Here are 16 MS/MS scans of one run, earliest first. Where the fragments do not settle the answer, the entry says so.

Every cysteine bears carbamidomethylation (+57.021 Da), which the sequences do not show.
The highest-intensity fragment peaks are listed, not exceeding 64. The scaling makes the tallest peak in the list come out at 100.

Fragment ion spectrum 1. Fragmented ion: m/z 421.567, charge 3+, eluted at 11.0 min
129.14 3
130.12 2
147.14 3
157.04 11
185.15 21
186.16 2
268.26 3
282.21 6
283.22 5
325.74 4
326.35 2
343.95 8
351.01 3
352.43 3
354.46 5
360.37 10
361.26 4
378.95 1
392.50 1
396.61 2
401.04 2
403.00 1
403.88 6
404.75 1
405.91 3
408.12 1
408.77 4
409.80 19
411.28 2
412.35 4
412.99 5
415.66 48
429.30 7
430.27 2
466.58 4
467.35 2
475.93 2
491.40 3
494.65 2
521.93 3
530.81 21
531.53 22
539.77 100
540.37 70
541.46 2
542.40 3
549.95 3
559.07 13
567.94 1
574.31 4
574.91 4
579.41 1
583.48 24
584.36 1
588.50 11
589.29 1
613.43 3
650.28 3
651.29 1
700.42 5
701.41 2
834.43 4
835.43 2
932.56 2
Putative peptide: PSPGSHSALPGKK - firm
Intensity explained: 57%
Peaks accounted for: {"y1": 147.14, "a2": 157.04, "b2": 185.15, "b7^2": 325.74, "y7^2": 351.01, "y11^3": 360.37, "y4-17": 412.35, "precursor-18^3": 415.66, "y4": 429.30, "y4 isotope": 430.27, "y10^2": 491.40, "y11-18^2": 530.81, "y11^2": 539.77, "y5": 542.40, "b12^2": 559.07, "y12^2": 583.48, "y6": 613.43, "b7": 650.28, "b7 isotope": 651.29, "y7": 700.42, "y7 isotope": 701.41, "b9": 834.43, "b9 isotope": 835.43}

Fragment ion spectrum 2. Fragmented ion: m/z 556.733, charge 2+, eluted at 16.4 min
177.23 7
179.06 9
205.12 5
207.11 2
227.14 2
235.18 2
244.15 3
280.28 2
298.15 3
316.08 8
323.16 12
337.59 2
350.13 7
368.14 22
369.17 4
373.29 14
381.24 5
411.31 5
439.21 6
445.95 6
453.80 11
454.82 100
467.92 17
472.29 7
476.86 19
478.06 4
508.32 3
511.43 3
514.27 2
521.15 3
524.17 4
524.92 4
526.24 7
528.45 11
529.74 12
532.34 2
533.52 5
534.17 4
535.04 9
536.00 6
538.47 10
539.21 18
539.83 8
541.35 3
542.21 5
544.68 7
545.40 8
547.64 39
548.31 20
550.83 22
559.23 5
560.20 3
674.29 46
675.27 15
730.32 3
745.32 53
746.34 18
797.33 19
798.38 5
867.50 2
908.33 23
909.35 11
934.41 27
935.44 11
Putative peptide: GFYADSRHC - firm
Intensity explained: 68%
Peaks accounted for: {"a2": 177.23, "y1": 179.06, "b2": 205.12, "y2-18": 298.15, "y2": 316.08, "y5^2": 337.59, "b3-18": 350.13, "b3": 368.14, "b3 isotope": 369.17, "y6^2": 373.29, "b4": 439.21, "y7^2": 454.82, "b8^2": 467.92, "y3": 472.29, "a5": 526.24, "y8^2": 528.45, "y4-17": 542.21, "precursor-18^2": 547.64, "y4": 559.23, "y5": 674.29, "y5 isotope": 675.27, "y6": 745.32, "y6 isotope": 746.34, "b7": 797.33, "b7 isotope": 798.38, "y7": 908.33, "y7 isotope": 909.35, "b8": 934.41, "b8 isotope": 935.44}

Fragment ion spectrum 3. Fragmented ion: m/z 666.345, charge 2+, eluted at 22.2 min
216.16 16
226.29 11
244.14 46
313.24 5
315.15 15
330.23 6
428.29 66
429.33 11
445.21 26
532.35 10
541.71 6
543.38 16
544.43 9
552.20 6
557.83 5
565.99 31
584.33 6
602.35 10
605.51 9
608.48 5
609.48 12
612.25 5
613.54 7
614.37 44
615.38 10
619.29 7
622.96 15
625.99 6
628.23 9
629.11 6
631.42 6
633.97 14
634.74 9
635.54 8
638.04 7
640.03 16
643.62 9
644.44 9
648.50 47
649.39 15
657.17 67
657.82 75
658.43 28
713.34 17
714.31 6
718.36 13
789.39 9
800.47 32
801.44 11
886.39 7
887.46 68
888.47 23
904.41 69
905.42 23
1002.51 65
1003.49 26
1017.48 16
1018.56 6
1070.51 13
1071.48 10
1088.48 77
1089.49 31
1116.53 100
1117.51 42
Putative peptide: SKNDSSVADLAPK - firm
Intensity explained: 73%
Peaks accounted for: {"b2": 216.16, "y2": 244.14, "b3-17": 313.24, "y3": 315.15, "b3": 330.23, "y4": 428.29, "y4 isotope": 429.33, "b4": 445.21, "b5": 532.35, "y5": 543.38, "y6": 614.37, "y6 isotope": 615.38, "b6": 619.29, "y12^2": 622.96, "precursor-18^2": 657.82, "y7": 713.34, "y7 isotope": 714.31, "b7": 718.36, "b8": 789.39, "y8": 800.47, "y8 isotope": 801.44, "b9-18": 886.39, "y9": 887.46, "y9 isotope": 888.47, "b9": 904.41, "b9 isotope": 905.42, "y10": 1002.51, "y10 isotope": 1003.49, "b10": 1017.48, "b10 isotope": 1018.56, "b11-18": 1070.51, "b11": 1088.48, "b11 isotope": 1089.49, "y11": 1116.53, "y11 isotope": 1117.51}

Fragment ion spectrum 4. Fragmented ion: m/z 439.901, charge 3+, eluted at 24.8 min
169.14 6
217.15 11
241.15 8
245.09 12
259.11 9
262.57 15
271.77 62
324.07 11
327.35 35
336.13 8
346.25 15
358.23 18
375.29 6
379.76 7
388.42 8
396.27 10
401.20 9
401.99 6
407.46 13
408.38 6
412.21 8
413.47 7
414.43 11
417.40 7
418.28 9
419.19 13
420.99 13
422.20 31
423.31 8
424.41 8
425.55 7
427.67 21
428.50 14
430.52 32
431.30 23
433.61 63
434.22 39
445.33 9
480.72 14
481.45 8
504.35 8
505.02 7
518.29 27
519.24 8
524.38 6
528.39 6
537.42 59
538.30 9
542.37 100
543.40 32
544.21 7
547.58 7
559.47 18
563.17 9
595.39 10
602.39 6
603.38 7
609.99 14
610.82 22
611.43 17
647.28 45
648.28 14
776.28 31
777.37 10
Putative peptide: PFICEEPVAKK - firm
Intensity explained: 52%
Peaks accounted for: {"a2": 217.15, "b2": 245.09, "y5^2": 271.77, "b5^2": 324.07, "y6^2": 336.13, "y3": 346.25, "b3": 358.23, "b6-18^2": 379.76, "y7^2": 401.20, "precursor-18^3": 434.22, "y4": 445.33, "y8^2": 480.72, "b4": 518.29, "b4 isotope": 519.24, "y9-18^2": 528.39, "y9^2": 537.42, "y5": 542.37, "y5 isotope": 543.40, "y10^2": 610.82, "b5": 647.28, "b5 isotope": 648.28, "b6": 776.28, "b6 isotope": 777.37}

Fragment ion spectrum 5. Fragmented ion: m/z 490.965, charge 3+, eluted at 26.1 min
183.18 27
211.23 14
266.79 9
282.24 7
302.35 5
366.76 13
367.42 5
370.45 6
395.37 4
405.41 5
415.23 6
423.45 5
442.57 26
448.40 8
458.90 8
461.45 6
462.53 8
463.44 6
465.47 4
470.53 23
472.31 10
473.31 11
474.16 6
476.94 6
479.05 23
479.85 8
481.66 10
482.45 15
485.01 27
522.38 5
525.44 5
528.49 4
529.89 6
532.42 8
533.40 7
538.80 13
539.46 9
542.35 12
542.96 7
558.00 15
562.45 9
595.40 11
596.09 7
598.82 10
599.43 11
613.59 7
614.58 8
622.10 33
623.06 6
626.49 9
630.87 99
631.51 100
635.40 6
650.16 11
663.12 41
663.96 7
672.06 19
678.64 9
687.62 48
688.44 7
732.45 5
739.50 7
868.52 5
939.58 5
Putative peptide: PIALHAELTHLKK - firm
Intensity explained: 54%
Peaks accounted for: {"a2": 183.18, "b2": 211.23, "b5^2": 266.79, "b3": 282.24, "b6^2": 302.35, "b7^2": 366.76, "b4": 395.37, "b8^2": 423.45, "b12^3": 442.57, "y8^2": 470.53, "precursor-18^3": 485.01, "y4": 525.44, "b5": 532.42, "y9^2": 538.80, "b10^2": 542.35, "y10^2": 595.40, "b11^2": 598.82, "y11-18^2": 622.10, "y5": 626.49, "y11^2": 630.87, "b12^2": 663.12, "y12-18^2": 678.64, "y12^2": 687.62, "b7": 732.45, "y6": 739.50, "y7": 868.52, "y8": 939.58}

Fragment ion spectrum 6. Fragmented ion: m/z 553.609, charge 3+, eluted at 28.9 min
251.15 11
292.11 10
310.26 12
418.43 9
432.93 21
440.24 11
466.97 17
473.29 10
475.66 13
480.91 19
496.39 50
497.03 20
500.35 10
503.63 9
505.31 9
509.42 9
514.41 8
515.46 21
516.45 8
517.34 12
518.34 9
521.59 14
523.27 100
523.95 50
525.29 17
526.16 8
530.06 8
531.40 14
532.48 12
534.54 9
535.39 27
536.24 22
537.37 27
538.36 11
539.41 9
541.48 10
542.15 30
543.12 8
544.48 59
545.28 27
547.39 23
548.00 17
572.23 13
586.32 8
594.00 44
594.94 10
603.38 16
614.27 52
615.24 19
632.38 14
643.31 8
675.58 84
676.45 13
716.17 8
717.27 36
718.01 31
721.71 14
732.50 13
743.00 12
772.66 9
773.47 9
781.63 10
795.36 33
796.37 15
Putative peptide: N[Deamidated]GHYIIPQMADRSR - good
Intensity explained: 23%
Peaks accounted for: {"b3-18": 292.11, "b3": 310.26, "y3": 418.43, "b4": 473.29, "y8^2": 480.91, "y12^3": 496.39, "y9^2": 537.37, "y10^2": 594.00, "y11^2": 675.58, "b13^2": 743.00, "y13^2": 772.66}

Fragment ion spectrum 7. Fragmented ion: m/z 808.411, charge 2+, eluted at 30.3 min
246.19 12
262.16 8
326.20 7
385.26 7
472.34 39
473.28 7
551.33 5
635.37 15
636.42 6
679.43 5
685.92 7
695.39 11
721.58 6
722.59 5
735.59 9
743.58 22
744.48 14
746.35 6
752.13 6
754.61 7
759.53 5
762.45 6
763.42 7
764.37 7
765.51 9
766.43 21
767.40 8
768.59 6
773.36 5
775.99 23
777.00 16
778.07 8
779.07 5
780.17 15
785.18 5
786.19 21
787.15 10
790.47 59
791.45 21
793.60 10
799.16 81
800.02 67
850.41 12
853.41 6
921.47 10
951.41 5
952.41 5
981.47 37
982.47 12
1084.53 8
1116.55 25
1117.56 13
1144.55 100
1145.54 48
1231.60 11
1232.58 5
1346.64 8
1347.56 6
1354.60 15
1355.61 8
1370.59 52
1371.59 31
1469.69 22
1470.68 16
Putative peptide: LRDFYASQYPEVK - firm
Intensity explained: 61%
Peaks accounted for: {"y2": 246.19, "b3": 385.26, "y4": 472.34, "y4 isotope": 473.28, "y5": 635.37, "y5 isotope": 636.42, "b11^2": 685.92, "b5": 695.39, "b12^2": 735.59, "y6-17": 746.35, "y12^2": 752.13, "y6": 763.42, "b6": 766.43, "b6 isotope": 767.40, "precursor-18^2": 799.16, "y7": 850.41, "b7": 853.41, "y8": 921.47, "b8": 981.47, "b8 isotope": 982.47, "y9": 1084.53, "a9": 1116.55, "b9": 1144.55, "b9 isotope": 1145.54, "y10": 1231.60, "y10 isotope": 1232.58, "y11": 1346.64, "y11 isotope": 1347.56, "b11": 1370.59, "b11 isotope": 1371.59, "b12": 1469.69, "b12 isotope": 1470.68}

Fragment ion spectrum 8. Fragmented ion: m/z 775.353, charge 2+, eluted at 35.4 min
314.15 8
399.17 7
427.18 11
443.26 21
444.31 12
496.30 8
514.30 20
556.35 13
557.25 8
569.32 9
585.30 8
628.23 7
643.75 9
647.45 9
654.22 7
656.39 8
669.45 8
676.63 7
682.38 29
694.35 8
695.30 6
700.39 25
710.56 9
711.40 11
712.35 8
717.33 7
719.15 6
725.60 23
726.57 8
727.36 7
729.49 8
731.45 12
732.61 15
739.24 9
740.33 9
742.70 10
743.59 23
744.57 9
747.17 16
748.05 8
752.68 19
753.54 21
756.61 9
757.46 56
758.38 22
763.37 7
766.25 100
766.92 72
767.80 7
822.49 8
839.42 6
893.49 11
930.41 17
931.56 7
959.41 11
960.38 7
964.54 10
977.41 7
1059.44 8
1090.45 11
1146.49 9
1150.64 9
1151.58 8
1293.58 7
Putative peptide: QQFSECTLIDATH - firm
Intensity explained: 26%
Peaks accounted for: {"y4": 443.26, "y5": 556.35, "y11^2": 647.45, "y6": 669.45, "y12^2": 711.40, "b6-17": 763.37, "precursor-18^2": 766.25, "y8": 930.41, "y8 isotope": 931.56, "b8-17": 977.41, "y9": 1059.44, "b9-17": 1090.45, "y10": 1146.49}

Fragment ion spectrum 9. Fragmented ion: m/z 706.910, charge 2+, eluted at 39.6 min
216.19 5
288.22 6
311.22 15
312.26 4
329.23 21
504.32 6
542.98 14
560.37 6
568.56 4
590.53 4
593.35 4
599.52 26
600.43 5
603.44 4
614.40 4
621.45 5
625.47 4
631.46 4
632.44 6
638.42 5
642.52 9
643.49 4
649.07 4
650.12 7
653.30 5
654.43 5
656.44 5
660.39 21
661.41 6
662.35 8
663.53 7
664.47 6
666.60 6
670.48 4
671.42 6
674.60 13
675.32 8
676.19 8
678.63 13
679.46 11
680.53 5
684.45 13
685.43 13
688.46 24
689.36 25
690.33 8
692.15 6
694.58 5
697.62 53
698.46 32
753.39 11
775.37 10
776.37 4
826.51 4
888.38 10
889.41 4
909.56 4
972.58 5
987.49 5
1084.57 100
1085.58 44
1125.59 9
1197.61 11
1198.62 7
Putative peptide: KLSPVLDGVSELR - good
Intensity explained: 49%
Peaks accounted for: {"y2": 288.22, "b3-18": 311.22, "b3": 329.23, "y4": 504.32, "y10^2": 542.98, "y5": 603.44, "b6-17": 621.45, "b6": 638.42, "y6": 660.39, "y6 isotope": 661.41, "precursor-18^2": 697.62, "b7": 753.39, "y7": 775.37, "y7 isotope": 776.37, "y8": 888.38, "y8 isotope": 889.41, "b9": 909.56, "y9": 987.49, "y10": 1084.57, "y10 isotope": 1085.58, "b11": 1125.59}

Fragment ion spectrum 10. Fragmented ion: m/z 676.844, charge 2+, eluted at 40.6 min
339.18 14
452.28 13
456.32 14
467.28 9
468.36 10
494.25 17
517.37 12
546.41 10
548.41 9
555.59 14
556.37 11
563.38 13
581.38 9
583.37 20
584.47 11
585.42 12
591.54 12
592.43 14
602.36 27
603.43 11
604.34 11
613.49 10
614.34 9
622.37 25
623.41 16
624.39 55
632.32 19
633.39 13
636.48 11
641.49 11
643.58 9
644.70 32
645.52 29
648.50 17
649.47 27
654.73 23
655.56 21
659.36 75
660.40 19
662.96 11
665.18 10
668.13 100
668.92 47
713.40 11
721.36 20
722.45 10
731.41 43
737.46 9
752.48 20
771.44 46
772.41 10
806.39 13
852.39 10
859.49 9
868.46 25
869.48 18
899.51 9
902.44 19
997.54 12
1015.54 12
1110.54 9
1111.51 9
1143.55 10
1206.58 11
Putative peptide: EILEFVQEAM[Oxidation]K - firm
Intensity explained: 28%
Peaks accounted for: {"b4-18": 467.28, "y4": 494.25, "y5": 622.37, "b5": 632.32, "precursor-18^2": 668.13, "b6-18": 713.40, "y6": 721.36, "y6 isotope": 722.45, "b6": 731.41, "b7": 859.49, "y7": 868.46, "y7 isotope": 869.48, "y8": 997.54, "y9": 1110.54, "b10": 1206.58}

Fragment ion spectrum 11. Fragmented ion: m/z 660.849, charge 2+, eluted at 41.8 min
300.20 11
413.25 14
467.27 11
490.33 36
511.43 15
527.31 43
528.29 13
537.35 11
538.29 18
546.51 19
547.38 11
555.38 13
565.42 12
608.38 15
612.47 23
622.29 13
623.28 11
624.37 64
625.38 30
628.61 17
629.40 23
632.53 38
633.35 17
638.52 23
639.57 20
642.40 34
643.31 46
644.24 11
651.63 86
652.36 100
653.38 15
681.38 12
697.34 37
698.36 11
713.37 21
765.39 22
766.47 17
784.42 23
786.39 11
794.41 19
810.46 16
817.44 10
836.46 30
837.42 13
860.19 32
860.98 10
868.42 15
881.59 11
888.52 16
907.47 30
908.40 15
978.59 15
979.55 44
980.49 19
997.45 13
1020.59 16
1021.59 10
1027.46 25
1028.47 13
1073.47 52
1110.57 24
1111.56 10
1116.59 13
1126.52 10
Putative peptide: NGQLAAISDFVGK isolated at M+1 - good
Intensity explained: 30%
Peaks accounted for: {"b3": 300.20, "b4": 413.25, "b5-17": 467.27, "b6-18": 537.35, "b6-17": 538.29, "b6": 555.38, "y5": 565.42, "precursor-18^2": 651.63, "y6": 652.36, "y6 isotope": 653.38, "y7": 765.39, "y8": 836.46, "y8 isotope": 837.42, "y9": 907.47, "y9 isotope": 908.40, "y10": 1020.59, "y10 isotope": 1021.59, "b11": 1116.59}

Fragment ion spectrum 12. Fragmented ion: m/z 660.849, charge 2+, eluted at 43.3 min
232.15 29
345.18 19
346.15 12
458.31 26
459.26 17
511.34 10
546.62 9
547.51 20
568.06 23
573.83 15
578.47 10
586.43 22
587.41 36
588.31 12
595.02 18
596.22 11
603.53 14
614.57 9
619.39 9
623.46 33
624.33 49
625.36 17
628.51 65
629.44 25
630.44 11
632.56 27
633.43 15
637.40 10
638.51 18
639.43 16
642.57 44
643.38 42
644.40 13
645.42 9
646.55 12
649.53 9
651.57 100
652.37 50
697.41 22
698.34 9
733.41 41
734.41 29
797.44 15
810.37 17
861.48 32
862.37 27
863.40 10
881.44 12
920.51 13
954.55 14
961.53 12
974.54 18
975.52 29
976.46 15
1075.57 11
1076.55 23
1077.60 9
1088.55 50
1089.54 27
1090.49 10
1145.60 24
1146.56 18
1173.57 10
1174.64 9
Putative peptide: GGACLQFQLLGR isolated at M+1 - firm
Intensity explained: 39%
Peaks accounted for: {"y2": 232.15, "y3": 345.18, "b4": 346.15, "y4": 458.31, "y9^2": 568.06, "y5": 586.43, "b6": 587.41, "b6 isotope": 588.31, "y10^2": 603.53, "precursor-18^2": 651.57, "y6": 733.41, "y7": 861.48, "y8": 974.54, "b9": 975.52, "b9 isotope": 976.46, "b10": 1088.55, "b10 isotope": 1089.54, "b11": 1145.60, "b11 isotope": 1146.56}

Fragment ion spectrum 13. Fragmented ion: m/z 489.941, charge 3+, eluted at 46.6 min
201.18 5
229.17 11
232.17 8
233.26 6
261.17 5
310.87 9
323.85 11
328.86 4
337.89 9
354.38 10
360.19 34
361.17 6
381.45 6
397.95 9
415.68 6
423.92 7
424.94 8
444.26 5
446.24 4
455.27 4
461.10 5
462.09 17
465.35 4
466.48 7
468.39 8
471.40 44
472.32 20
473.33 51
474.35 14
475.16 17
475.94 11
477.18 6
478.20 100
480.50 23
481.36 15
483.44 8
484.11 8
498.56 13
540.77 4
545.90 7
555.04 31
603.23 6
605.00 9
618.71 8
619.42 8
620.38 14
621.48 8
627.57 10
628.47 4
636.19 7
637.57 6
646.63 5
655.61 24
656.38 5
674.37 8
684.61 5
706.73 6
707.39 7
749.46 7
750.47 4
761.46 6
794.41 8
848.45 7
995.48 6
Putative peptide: SAVRFLSSFLQGR - firm
Intensity explained: 39%
Peaks accounted for: {"y2": 232.17, "y5^2": 310.87, "b6^2": 337.89, "y6^2": 354.38, "y3": 360.19, "y3 isotope": 361.17, "b7^2": 381.45, "y7^2": 397.95, "b8^2": 424.94, "y4": 473.33, "y4 isotope": 474.35, "b9^2": 498.56, "b10^2": 555.04, "b11^2": 618.71, "y5": 620.38, "y11^2": 655.61, "b6": 674.37, "y6": 707.39, "b7": 761.46, "y7": 794.41, "b8": 848.45, "b9": 995.48}

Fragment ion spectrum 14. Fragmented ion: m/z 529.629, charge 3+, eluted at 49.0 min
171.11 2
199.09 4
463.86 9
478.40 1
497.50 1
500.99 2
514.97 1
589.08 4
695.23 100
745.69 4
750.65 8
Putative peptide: PTPDLFLLPDRFR - fair
Peaks accounted for: {"a2": 171.11, "b2": 199.09, "y11^3": 463.86, "y9^2": 589.08, "y11^2": 695.23, "y12^2": 745.69}

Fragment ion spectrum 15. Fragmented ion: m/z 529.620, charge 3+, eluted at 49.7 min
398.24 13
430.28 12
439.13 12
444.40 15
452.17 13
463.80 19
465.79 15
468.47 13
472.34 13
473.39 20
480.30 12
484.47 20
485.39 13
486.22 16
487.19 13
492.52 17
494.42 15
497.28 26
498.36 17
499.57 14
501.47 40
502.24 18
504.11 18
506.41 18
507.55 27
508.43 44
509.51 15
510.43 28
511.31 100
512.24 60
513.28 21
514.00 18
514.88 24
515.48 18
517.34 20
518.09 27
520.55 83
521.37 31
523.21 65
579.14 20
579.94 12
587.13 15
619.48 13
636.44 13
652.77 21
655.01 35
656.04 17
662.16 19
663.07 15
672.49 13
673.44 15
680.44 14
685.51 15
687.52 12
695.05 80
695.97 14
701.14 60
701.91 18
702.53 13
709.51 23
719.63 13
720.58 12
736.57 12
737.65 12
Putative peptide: none found

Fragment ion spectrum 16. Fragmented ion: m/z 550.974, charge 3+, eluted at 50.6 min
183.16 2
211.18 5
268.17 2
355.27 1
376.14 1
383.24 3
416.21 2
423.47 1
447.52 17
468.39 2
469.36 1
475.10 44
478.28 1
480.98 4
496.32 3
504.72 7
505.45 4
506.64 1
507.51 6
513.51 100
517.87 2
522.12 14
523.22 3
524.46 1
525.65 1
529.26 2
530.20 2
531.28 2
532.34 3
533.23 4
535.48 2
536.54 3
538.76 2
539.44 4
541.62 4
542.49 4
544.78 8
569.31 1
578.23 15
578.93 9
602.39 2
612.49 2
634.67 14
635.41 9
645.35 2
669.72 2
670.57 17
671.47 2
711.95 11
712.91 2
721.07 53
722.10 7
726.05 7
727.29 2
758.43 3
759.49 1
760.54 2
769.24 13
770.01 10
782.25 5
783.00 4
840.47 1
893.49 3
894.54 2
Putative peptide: LPTALFN[Deamidated]SGFWLKR - firm
Intensity explained: 67%
Peaks accounted for: {"b2": 211.18, "b4": 383.24, "y7^2 or y11^3": 447.52, "y12-18^3": 475.10, "b5": 496.32, "y8^2": 504.72, "y13^3": 513.51, "y9^2": 578.23, "y4": 602.39, "y10^2": 634.67, "y11^2": 670.57, "y12-18^2": 711.95, "y12^2": 721.07, "b7": 758.43, "b7 isotope": 759.49, "y13^2": 769.24, "y7": 893.49, "y7 isotope": 894.54}

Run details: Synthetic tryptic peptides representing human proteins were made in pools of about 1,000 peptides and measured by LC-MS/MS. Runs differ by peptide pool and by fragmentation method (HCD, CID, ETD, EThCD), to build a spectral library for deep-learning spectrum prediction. Instrument used: Orbitrap Fusion ETD. Fragmentation used: CID. Expect fragment mass errors of up to 0.5 m/z. Origin: chemical peptide synthesis.